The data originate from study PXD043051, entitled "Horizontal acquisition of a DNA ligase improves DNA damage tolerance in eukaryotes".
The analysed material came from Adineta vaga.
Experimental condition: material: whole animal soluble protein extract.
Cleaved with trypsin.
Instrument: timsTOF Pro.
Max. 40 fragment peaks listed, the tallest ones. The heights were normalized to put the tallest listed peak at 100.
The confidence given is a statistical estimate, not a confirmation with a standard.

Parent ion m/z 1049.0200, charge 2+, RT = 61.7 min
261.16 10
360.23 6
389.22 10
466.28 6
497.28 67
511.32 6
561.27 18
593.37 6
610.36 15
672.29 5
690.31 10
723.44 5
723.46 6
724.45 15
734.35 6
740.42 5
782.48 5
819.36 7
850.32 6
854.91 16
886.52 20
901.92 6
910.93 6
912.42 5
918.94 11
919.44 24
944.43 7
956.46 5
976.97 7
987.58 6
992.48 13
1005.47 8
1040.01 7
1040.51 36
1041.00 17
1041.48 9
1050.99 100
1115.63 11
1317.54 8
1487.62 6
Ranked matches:
#1 LFQGDEEYQTYLIHVNK: 0.99
Error: +1.9 ppm
Backbone bonds with an ion: 14 of 16
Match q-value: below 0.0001
Observed mass: 2096.025 Da
Order not fixed by the main ion series: G4-D5, N16-K17
Fragment matches:
261.16 b2
360.23 y3
389.22 b3
497.28 y4
561.27 b5
610.36 y5
672.29 b6-H2O
690.31 b6
723.44 y6
819.36 b7
854.91 y14 2+
886.52 y7
918.94 b15 2+
919.44 b15 2+ isotope
987.58 y8
992.48 y16 2+
1040.01 p-H2O 2+
1040.51 p-NH3 2+
1115.63 y9